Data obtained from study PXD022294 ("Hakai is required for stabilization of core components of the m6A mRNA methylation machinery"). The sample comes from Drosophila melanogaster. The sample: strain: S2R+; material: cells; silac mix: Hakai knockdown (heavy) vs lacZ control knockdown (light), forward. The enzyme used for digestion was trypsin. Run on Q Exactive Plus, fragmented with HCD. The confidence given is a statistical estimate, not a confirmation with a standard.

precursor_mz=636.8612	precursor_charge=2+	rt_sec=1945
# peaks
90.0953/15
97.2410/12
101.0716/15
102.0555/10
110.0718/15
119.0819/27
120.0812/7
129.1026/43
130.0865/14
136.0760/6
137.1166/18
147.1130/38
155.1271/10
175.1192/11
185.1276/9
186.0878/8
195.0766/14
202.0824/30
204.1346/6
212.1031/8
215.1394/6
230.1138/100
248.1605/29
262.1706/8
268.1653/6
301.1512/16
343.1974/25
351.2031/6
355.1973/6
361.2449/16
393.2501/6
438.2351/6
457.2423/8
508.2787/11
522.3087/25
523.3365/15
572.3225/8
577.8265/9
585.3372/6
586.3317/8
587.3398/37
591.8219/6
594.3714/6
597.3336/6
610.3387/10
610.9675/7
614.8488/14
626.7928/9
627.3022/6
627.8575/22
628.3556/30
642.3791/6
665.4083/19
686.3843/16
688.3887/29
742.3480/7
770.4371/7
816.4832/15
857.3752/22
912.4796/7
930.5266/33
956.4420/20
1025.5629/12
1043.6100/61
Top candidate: TQLNKTPELTK 99%
PTMs: none
Precursor error: -0.5 ppm
Explained intensity: 59%
Bonds covered: 8 of 10
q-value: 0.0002
Observed mass: 1271.708 Da
Order not shown by the fragments: T1-Q2, P7-E8
Annotation: {"imm. Q": 101.0716, "imm. E": 102.0555, "y1-H2O+": 129.1026, "y1-NH3+": 130.0865, "y1+": 147.1130, "b2-H2O+": 212.1031, "int(LT)": 215.1394, "b2+": 230.1138, "y2+": 248.1605, "b3+": 343.1974, "y3+": 361.2449, "b4+": 457.2423, "y9++": 522.3087, "y10-NH3++": 577.8265, "b5+": 585.3372, "y5+": 587.3398, "p-H2O++": 627.8575, "p-H2O++ 13C": 628.3556, "b6+": 686.3843, "y6+": 688.3887, "y7+": 816.4832, "b8+": 912.4796, "y8+": 930.5266, "b9+": 1025.5629, "y9+": 1043.6100}